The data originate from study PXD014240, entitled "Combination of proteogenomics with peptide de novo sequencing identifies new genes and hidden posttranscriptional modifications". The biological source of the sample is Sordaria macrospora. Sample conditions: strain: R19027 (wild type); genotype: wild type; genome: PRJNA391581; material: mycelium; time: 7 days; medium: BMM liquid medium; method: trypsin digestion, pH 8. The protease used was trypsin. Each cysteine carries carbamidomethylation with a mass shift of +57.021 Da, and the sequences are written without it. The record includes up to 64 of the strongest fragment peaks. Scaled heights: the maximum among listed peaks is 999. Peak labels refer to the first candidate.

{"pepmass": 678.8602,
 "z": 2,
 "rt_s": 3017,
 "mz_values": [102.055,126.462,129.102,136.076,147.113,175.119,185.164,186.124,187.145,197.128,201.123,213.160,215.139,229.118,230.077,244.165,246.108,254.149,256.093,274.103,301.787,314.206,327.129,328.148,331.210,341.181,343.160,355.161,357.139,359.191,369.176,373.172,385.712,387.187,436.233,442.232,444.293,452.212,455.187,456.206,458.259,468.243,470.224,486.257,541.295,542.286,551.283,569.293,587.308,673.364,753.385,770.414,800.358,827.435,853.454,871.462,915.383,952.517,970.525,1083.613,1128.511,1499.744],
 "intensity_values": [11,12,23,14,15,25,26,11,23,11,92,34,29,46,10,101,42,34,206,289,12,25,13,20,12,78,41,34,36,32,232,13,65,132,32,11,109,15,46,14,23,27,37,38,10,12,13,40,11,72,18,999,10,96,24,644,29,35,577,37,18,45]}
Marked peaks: y1 = 175.119 | y3 = 331.210 | y4 = 444.293 | y7 = 673.364 | y8 = 770.414 | y8(2+) = 385.712 | y9 = 871.462 | y9(2+) = 436.233 | y10 = 970.525 | y11 = 1083.613 | b3 = 274.103 | b4 = 387.187 | b5 = 486.257 | b6 = 587.308 | y5-17 = 542.286 | y8-17 = 753.385 | y9-18 = 853.454 | y10-18 = 952.517 | b3-18 = 256.093 | b4-18 = 369.176 | b5-18 = 468.243 | b6-18 = 569.293 | a3 = 246.108 | a4 = 359.191 | a5 = 458.259 | int IV-28 = 185.164 | int TI-28 = 187.145 | int TI-18 = 197.128 | int VT = 201.123 | int IV = 213.160 | int TI = 215.139 | int DI = 229.118 | int GGD = 230.077 | int TIV = 314.206 | int PGGD = 327.129 | int GGDI = 343.160
Call: DGTIVTPGGDIVGR (0.99)
Molecular formula: C57H97N17O21 | Monoisotopic mass: 1355.7045 Da | Backbone bonds with an ion: 8 of 13 | Species: Sordaria macrospora | Precursor neutral mass: 1355.706 Da